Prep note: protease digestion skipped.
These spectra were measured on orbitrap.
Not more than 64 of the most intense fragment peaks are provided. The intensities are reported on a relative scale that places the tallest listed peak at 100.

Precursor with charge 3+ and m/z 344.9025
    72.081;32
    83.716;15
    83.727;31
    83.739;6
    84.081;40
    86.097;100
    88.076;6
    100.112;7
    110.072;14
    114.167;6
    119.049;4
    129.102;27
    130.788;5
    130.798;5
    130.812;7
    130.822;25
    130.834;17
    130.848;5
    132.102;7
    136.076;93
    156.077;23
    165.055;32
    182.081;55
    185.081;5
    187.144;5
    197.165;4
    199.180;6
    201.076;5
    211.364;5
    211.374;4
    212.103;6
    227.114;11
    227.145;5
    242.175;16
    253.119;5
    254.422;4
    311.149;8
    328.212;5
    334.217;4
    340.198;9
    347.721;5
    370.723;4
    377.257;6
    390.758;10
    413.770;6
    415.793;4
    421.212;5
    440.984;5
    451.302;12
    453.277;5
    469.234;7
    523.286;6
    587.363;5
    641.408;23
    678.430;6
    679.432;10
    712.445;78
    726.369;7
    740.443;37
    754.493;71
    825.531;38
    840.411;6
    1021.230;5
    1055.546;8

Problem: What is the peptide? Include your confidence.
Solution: KLLPKILAH
Estimated confidence: high, 99%

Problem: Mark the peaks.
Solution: 156.077 -> y1, 227.114 -> y2, 340.198 -> y3, 227.145 -> y4(2+), 678.430 -> y6, 84.081 -> imm(K-NH3), 86.097 -> imm(L/I), 110.072 -> imm(H)

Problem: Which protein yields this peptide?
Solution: Protein Smaug homolog 1 (SAMD4A, Q9UPU9), residues 103 to 111.

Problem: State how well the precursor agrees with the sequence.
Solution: The expected m/z is 344.9025, making the error +0.1 ppm.